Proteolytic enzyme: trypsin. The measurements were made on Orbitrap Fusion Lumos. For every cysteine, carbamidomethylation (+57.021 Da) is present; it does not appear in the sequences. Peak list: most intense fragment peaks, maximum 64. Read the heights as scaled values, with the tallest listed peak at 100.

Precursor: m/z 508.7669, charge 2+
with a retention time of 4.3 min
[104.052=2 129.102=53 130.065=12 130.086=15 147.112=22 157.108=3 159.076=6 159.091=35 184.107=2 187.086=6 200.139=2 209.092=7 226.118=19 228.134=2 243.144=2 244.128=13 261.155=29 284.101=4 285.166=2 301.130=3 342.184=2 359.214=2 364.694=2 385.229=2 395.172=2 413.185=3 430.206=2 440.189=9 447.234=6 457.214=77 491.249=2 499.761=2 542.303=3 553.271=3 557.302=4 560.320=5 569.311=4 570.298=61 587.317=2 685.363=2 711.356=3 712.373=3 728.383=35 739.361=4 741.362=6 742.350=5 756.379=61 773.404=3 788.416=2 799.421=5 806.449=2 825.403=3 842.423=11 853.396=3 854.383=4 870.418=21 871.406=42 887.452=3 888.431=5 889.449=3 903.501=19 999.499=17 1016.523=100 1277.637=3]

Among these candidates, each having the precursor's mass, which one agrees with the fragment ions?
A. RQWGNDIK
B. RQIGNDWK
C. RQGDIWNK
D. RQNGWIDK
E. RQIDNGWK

Selected: C, RQGDIWNK.

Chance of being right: 99%
Ion assignments: 129.10 y1-H2O+, 130.09 y1-NH3+, 147.11 y1+, 159.09 W immonium, 243.14 y2-H2O+, 244.13 y2-NH3+, 261.16 y2+, 285.17 b2+, 301.13 WN internal, 342.18 b3+, 430.21 y3-NH3+, 440.19 b4-NH3+, 447.23 y3+, 457.21 b4+, 499.76 p-H2O++, 542.30 y4-H2O+, 553.27 b5-NH3+, 560.32 y4+, 570.30 b5+, 728.38 a6+, 756.38 b6+, 842.42 a7+, 853.40 b7-NH3+, 870.42 b7+, 1016.52 p+